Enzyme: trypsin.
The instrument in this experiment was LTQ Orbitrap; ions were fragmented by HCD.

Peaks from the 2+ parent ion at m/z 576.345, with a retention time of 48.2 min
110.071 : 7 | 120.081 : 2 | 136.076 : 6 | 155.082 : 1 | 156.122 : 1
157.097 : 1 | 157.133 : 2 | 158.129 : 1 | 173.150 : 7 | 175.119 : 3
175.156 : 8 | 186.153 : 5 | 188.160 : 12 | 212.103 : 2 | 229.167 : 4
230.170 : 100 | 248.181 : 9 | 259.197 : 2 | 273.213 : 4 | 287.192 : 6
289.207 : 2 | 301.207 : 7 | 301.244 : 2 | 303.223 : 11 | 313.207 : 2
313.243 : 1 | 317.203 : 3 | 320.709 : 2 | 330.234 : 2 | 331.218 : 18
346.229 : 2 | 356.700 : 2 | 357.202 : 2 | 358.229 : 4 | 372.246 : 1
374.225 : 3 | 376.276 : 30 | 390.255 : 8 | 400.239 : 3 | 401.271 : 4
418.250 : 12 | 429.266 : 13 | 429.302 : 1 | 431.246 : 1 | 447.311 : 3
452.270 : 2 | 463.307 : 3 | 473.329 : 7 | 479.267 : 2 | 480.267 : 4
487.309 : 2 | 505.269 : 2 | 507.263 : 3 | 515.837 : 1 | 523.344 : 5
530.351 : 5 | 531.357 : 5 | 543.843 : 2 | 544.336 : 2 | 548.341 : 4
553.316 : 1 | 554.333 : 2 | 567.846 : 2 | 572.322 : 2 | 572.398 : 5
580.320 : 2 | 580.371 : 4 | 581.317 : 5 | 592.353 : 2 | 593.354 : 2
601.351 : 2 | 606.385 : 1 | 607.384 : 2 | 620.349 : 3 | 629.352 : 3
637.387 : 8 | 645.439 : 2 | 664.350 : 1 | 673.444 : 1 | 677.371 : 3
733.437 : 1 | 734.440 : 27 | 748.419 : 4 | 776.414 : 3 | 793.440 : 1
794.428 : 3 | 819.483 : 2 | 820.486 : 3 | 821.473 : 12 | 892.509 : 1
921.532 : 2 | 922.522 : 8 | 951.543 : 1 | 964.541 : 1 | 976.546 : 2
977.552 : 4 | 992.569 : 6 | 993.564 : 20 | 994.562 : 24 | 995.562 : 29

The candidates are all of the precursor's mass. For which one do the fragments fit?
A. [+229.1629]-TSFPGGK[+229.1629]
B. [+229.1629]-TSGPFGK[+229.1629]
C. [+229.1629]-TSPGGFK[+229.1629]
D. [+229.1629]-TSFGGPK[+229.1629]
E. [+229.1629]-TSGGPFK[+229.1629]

Best fit: C
b and y ions with a match: 6 for A, 8 for B, 11 for C, 8 for D and 8 for E.

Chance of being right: 0.99
Peak assignments:
mz,ion
120.08,Imm-F
212.10,PGG internal
230.17,whole tag
303.22,a1
331.22,b1
376.28,y1
390.26,a2
400.24,b2-H2O
418.25,b2
487.31,a3
523.34,y2
572.32,b4
580.37,y3
601.35,a5
629.35,b5
637.39,y4
734.44,y5
748.42,a6
776.41,b6
821.47,y6